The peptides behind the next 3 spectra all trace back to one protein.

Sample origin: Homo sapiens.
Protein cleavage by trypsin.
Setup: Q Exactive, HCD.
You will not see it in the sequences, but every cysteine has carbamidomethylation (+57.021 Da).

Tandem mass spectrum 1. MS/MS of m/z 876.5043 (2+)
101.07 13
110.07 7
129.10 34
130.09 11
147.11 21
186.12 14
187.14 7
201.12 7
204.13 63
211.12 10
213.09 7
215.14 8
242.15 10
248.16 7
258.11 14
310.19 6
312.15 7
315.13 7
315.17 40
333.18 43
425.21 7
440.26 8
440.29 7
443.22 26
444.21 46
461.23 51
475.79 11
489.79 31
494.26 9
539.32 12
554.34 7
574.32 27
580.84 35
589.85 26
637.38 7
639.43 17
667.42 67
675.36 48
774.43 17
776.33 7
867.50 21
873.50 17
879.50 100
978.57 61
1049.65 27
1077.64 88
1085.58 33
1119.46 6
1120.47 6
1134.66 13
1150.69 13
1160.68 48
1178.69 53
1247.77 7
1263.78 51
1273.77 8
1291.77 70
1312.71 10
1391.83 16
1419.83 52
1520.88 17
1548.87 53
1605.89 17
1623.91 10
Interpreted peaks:
101.07 → Q immonium
129.10 → y1-H2O
130.09 → y1-NH3
147.11 → y1
186.12 → y2-H2O
187.14 → internal TI-CO
201.12 → internal VT
204.13 → y2
211.12 → b2-NH3
213.09 → internal PD
215.14 → internal TI
242.15 → internal IQ
258.11 → internal QE
310.19 → b3-NH3
312.15 → internal PDV
315.13 → internal QEG
315.17 → y3-H2O
333.18 → y3
440.26 → b9++
443.22 → y4-H2O
444.21 → y4-NH3
461.23 → y4
489.79 → b10++
539.32 → b11++
554.34 → b6
574.32 → y5
580.84 → b12-H2O++
589.85 → b12++
637.38 → b13-H2O++
639.43 → a7
667.42 → b7
675.36 → y6
774.43 → y7
867.50 → parent-H2O++
873.50 → y8
879.50 → b9
978.57 → b10
1049.65 → a11
1077.64 → b11
1085.58 → y10
1150.69 → a12
1160.68 → b12-H2O
1178.69 → b12
1263.78 → a13
1273.77 → b13-H2O
1291.77 → b13
1312.71 → y13
1391.83 → a14
1419.83 → b14
1520.88 → a15
1548.87 → b15
1605.89 → b16
First choice: ARVLGGLPDVVTIQEGK, 99%

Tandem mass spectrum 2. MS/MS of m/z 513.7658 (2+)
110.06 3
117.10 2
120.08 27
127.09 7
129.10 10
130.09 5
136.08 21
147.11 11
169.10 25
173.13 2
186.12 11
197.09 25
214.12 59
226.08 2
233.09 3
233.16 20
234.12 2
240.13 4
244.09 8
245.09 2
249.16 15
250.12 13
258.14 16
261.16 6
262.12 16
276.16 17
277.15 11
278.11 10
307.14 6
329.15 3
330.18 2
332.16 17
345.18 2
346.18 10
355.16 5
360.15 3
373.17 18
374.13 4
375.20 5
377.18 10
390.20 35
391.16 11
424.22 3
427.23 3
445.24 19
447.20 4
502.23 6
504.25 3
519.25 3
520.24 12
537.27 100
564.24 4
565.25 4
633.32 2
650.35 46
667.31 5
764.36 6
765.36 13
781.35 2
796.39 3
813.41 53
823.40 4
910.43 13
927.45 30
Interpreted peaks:
120.08 → F immonium
129.10 → y1-H2O
130.09 → y1-NH3
136.08 → Y immonium
147.11 → y1
186.12 → a2
197.09 → b2-NH3
214.12 → b2
226.08 → internal NE-H2O
233.16 → internal IF-CO
234.12 → internal FN-CO
244.09 → internal NE
249.16 → internal YI-CO
250.12 → internal NY-CO
258.14 → y2-H2O
261.16 → internal IF
262.12 → internal FN
276.16 → y2
277.15 → internal YI
278.11 → internal NY
360.15 → b3-NH3
373.17 → y3-NH3
375.20 → internal IFN
377.18 → b3
390.20 → y3
391.16 → internal FNE
424.22 → internal YIF
504.25 → internal IFNE
519.25 → y4-H2O
520.24 → y4-NH3
537.27 → y4
633.32 → y5-NH3
650.35 → y5
796.39 → y6-NH3
813.41 → y6
910.43 → y7-NH3
927.45 → y7
First choice: VNYIFNEK, 99%

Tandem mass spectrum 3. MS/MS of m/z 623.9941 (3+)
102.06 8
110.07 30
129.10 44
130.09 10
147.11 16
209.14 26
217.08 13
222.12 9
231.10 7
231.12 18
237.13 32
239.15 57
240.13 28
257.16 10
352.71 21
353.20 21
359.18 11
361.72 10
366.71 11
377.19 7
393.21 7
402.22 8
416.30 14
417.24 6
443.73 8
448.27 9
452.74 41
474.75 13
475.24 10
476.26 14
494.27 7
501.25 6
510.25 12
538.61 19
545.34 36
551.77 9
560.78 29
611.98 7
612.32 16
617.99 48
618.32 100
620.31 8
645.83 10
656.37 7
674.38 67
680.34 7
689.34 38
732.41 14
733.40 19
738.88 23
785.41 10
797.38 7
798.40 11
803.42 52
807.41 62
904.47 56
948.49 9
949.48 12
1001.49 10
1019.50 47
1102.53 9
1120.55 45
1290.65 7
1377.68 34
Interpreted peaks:
102.06 → E immonium
110.07 → H immonium
129.10 → y1-H2O
130.09 → y1-NH3
147.11 → y1
209.14 → internal HV-CO
217.08 → internal TD
231.10 → internal TE
237.13 → internal HV
239.15 → b2-H2O
240.13 → b2-NH3
257.16 → b2
366.71 → b7-H2O++
377.19 → b3-NH3
393.21 → y6-H2O++
402.22 → y6++
416.30 → y3
417.24 → b8-H2O++
443.73 → y7-H2O++
452.74 → y7++
474.75 → b9-H2O++
475.24 → b9-NH3++
476.26 → b4-NH3
501.25 → y8-H2O++
510.25 → y8++
538.61 → y14+++
545.34 → y4
551.77 → y9-H2O++
560.78 → y9++
617.99 → parent-H2O+++
618.32 → parent-NH3+++
620.31 → b6-NH3
645.83 → y11++
656.37 → y5-H2O
674.38 → y5
680.34 → y12-H2O++
689.34 → y12++
732.41 → b7-H2O
733.40 → b7-NH3
738.88 → y13++
785.41 → y6-H2O
797.38 → b14-NH3++
798.40 → y14-H2O++
803.42 → y6
807.41 → y14++
904.47 → y7
948.49 → b9-H2O
949.48 → b9-NH3
1001.49 → y8-H2O
1019.50 → y8
1102.53 → y9-H2O
1120.55 → y9
1290.65 → y11
1377.68 → y12
First choice: QKHVSGITDTEEERIK, 99%

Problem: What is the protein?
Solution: Myomesin-1 (MYOM1, P52179).